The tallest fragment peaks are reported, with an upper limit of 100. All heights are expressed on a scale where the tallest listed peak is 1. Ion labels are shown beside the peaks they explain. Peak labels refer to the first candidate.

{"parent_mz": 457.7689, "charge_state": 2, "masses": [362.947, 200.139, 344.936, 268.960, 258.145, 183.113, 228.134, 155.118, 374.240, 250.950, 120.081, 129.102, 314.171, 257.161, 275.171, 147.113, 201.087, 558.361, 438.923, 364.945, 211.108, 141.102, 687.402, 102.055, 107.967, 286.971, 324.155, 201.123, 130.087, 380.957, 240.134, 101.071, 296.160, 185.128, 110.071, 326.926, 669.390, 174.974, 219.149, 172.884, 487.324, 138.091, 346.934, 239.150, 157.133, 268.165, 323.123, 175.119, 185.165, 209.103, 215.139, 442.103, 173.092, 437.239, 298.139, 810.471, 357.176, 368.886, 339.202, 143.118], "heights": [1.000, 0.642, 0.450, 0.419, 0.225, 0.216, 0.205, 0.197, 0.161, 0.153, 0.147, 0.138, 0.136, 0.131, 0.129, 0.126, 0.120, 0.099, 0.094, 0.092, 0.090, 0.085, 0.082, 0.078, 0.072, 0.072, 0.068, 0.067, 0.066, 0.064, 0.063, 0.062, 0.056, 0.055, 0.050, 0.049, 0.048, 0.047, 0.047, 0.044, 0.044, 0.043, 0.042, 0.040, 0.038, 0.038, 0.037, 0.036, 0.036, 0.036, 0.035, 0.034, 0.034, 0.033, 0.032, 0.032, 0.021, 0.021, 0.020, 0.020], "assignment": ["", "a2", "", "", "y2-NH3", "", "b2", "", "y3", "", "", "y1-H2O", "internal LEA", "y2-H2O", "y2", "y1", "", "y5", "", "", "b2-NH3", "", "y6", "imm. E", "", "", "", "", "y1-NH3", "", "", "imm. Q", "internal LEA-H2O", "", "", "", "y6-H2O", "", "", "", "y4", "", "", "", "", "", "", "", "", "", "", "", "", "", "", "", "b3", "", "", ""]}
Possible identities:
1) NLEAIVQK [99%]
Modified residues: none | Share of listed intensity explained: 37% | Bonds covered: 6 of 7 | Species: Rattus norvegicus | Measured neutral mass: 913.523 Da

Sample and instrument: Source species: Rattus norvegicus. Sample details: method: nanoLC-MS/MS, data-dependent acquisition, label-free. Protease used: trypsin.